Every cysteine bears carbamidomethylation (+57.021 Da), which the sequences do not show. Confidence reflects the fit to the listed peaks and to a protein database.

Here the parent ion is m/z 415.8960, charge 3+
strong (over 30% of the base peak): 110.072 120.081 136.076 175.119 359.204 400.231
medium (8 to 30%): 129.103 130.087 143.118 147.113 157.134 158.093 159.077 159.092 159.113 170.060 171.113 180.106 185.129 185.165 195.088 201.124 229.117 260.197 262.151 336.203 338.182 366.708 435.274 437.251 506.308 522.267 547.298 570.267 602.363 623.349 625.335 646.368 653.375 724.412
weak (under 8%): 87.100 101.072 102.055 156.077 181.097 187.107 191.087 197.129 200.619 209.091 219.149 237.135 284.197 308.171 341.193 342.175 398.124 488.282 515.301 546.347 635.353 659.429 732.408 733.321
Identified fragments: Imm-Y at 136.076 | y3 at 359.204 | y1 at 175.119 | Imm-H at 110.072 | Imm-F at 120.081 | b3 at 336.203 | y3²⁺ at 180.106 | b5 at 506.308 | b6 at 653.375 | y2 at 262.151 | int. VA-CO at 143.118 | y4 at 522.267 | int. VA at 171.113 | b7 at 724.412 | b4 at 435.274 | y1-NH3 at 158.093 | y3-NH3 at 342.175 | int. VH at 237.135 | int. HVA at 308.171 | y3-H2O at 341.193
Candidate: VVHVAFAYPSR (very strong, 99%)
Modified residues: none
Precursor mass error: -0.3 ppm
Intensity explained: 47%
Backbone bonds with an ion: 8 of 10
Source protein: Trehalose-phosphate synthase (otsA, A0ABY3Z2D3)
Location: 326-336
Protein's organism: Streptomyces rimosus
Observed mass: 1244.666 Da

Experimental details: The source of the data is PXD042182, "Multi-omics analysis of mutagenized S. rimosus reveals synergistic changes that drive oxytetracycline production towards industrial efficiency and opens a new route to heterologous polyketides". Source species: Streptomyces rimosus subsp. rimosus. Sample conditions: material: cells. The proteins had been digested by trypsin. Spectra from Q Exactive HF. These are deconvoluted peaks, so an ion of higher charge, the precursor included, can appear at its 1+ m/z.